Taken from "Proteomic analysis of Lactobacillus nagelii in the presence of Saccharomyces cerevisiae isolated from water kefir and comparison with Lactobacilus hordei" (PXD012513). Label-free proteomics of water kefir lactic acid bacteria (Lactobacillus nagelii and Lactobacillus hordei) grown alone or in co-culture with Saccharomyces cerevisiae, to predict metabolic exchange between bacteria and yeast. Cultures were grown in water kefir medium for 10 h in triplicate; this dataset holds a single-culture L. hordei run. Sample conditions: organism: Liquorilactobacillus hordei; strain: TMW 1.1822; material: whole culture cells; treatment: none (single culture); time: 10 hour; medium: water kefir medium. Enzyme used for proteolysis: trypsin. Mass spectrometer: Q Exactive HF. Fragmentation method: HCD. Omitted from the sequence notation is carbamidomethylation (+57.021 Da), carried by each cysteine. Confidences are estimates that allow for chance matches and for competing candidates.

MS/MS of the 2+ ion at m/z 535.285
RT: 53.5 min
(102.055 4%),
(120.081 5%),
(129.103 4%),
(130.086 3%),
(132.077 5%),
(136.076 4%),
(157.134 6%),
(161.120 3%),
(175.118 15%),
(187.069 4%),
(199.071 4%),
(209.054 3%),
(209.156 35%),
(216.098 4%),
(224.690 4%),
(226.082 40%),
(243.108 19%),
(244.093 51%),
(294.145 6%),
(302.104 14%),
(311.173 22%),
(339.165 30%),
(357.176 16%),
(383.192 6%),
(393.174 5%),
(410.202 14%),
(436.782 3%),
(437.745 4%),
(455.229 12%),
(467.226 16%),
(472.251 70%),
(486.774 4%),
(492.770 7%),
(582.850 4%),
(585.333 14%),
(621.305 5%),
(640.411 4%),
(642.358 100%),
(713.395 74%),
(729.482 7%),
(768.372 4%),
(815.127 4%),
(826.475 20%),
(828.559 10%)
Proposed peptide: ENLAGLPAER (prob. 0.99)
Mods: none | Molecular formula: C45H76N14O16 | Matched intensity: 70% | Bond coverage: 6 of 9 | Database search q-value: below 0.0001 | Source protein: dTDP-glucose 4,6-dehydratase (BSQ49_04020, A0A3Q8CK14) | Species: Liquorilactobacillus hordei | Observed mass: 1068.555 Da | Order taken from the database: E1-N2, P7-E9
Fragment annotation:
102.055 a1
175.118 y1
216.098 a2
226.082 b2-H2O
244.093 b2
339.165 b3-H2O
357.176 b3
410.202 b4-H2O
455.229 y4-NH3
467.226 b5-H2O
472.251 y4
585.333 y5
642.358 y6
713.395 y7
826.475 y8